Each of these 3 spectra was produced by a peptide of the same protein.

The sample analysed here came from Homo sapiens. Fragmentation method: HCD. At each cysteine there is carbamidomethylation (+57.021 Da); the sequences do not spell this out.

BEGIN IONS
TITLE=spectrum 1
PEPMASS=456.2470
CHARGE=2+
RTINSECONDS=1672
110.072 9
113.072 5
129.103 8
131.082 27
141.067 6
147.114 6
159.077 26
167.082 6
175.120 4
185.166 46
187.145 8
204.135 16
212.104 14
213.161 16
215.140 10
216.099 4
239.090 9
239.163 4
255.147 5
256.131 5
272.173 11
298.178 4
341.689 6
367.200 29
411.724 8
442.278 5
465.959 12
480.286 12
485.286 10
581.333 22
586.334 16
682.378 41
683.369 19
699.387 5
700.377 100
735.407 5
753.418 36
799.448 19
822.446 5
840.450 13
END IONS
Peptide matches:
1) ASATTLYGK | near certain
Assignments:
- 129.10: y1-H2O
- 131.08: a2
- 141.07: b2-H2O
- 147.11: y1
- 159.08: b2
- 187.15: TL-CO internal
- 204.14: y2
- 212.10: b3-H2O
- 215.14: TL internal
- 367.20: y3
- 411.72: y8-H2O 2+
- 480.29: y4
- 581.33: y5
- 682.38: y6
- 735.41: y7-H2O
- 753.42: y7
- 822.45: y8-H2O
- 840.45: y8

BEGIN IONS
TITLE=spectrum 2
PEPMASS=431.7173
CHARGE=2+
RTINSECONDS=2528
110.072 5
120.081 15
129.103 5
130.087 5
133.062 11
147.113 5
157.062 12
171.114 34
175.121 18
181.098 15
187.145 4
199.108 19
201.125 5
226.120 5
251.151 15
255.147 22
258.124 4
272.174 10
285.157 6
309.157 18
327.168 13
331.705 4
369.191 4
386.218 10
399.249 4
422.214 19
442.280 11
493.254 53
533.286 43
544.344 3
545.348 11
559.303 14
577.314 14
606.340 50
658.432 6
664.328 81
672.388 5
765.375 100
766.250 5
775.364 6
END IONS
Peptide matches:
1) PTMFNPR | near certain
Assignments:
- 120.08: Imm-F
- 171.11: a2
- 175.12: y1
- 181.10: b2-H2O
- 199.11: b2
- 255.15: y2-NH3
- 272.17: y2
- 369.19: y3-NH3
- 386.22: y3
- 533.29: y4
- 664.33: y5
- 765.38: y6

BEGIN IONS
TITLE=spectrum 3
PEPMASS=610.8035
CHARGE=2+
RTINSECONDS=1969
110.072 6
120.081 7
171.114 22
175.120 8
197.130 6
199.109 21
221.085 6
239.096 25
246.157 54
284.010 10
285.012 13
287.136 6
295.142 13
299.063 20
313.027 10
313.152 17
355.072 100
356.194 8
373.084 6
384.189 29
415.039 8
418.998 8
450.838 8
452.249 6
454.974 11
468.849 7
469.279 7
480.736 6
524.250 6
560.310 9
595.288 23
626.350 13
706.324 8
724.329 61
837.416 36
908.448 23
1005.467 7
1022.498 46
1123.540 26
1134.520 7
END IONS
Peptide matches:
1) PTNAIEAYDAR | near certain
Assignments:
- 171.11: a2
- 175.12: y1
- 199.11: b2
- 246.16: y2
- 287.14: TNA internal
- 295.14: b3-H2O
- 313.15: b3
- 356.19: a4
- 384.19: b4
- 524.25: y4
- 595.29: y5
- 706.32: y6-H2O
- 724.33: y6
- 837.42: y7
- 908.45: y8
- 1005.47: y9-NH3
- 1022.50: y9
- 1123.54: y10

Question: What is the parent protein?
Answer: Kelch-like protein 10 (KLHL10, Q6JEL2).

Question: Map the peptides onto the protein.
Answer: PTNAIEAYDAR (304-314), ASATTLYGK (426-434), PTMFNPR (511-517).

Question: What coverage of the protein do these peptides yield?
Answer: Residues covered: 27; residues in the protein: 608; coverage: 4%.